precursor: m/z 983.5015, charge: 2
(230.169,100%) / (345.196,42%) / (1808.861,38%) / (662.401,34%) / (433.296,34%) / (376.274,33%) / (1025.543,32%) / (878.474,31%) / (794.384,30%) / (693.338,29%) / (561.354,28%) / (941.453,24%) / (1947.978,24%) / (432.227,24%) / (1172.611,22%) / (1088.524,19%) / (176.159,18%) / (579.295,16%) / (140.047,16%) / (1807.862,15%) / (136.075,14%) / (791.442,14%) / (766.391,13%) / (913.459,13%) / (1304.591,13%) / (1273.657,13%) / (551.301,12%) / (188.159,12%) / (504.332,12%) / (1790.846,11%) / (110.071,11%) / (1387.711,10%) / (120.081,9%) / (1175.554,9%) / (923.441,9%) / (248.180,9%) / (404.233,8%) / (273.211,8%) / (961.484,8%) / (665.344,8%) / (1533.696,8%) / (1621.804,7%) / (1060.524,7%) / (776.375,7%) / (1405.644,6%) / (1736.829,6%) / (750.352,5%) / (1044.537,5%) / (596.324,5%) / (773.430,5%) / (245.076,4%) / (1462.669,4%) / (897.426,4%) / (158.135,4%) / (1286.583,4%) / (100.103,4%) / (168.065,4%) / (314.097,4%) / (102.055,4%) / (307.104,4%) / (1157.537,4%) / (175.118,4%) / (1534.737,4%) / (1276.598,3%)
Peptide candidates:
- [TMT6plex]-DSFNTFFSETGAGK[TMT6plex]	99%
Elemental formula: C83[13C]8H134N18[15N]2O28
Calculated monoisotopic mass: 1964.9886 Da
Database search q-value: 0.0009
Neutral mass: 1964.988 Da
Termini: one end was not made by the enzyme
Fragment ions: [(376.274, "y1"), (433.296, "y2"), (504.332, "y3"), (561.354, "y4"), (662.401, "y5"), (791.442, "y6"), (878.474, "y7"), (1025.543, "y8"), (1172.611, "y9"), (1273.657, "y10"), (1387.711, "y11"), (1621.804, "y13"), (345.196, "b1"), (432.227, "b2"), (579.295, "b3"), (693.338, "b4"), (794.384, "b5"), (941.453, "b6"), (1088.524, "b7"), (1175.554, "b8"), (1304.591, "b9"), (1405.644, "b10"), (1462.669, "b11"), (1533.696, "b12"), (773.430, "y6-18"), (776.375, "b5-18"), (923.441, "b6-18"), (1157.537, "b8-18"), (1286.583, "b9-18"), (404.233, "a2"), (551.301, "a3"), (665.344, "a4"), (766.391, "a5"), (913.459, "a6"), (1060.524, "a7"), (1276.598, "a9"), (102.055, "imm(E)"), (120.081, "imm(F)"), (230.169, "intact tag")]

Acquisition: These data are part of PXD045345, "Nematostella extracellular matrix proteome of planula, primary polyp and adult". Biological source: Nematostella vectensis. Sample details: material: decellularized mesoglea (extracellular matrix). Digestion: trypsin. Acquisition instrument: Q Exactive.